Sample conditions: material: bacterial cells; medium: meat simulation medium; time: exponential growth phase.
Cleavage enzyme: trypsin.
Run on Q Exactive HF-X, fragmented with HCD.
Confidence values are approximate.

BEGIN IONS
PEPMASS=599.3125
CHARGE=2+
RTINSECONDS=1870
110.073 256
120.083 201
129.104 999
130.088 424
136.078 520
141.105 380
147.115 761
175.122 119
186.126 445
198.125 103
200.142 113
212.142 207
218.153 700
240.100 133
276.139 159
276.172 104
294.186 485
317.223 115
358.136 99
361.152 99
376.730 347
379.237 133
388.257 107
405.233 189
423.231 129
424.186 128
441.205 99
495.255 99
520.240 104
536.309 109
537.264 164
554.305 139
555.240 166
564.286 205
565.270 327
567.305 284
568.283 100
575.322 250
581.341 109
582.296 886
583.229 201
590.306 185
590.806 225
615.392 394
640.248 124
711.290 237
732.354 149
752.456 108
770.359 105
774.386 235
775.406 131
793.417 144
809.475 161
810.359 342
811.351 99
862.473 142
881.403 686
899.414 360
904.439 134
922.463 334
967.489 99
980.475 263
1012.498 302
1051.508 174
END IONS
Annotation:
mz,ion
147.12,y1
218.15,y2
317.22,y3
388.26,y4
615.39,y7
752.46,y8
376.73,y8^2+
809.48,y9
583.23,b6
640.25,b7
711.29,b8
810.36,b9
881.40,b10
441.21,b10^2+
980.48,b11
1051.51,b12
129.10,y1-H2O
130.09,y1-NH3
200.14,y2-H2O
555.24,a6
590.31,parent-H2O^2+
590.81,parent-NH3^2+
110.07,imm H
136.08,imm Y
Plausible peptides:
- AN(-17.03)GYGHGAVAVAK, 70%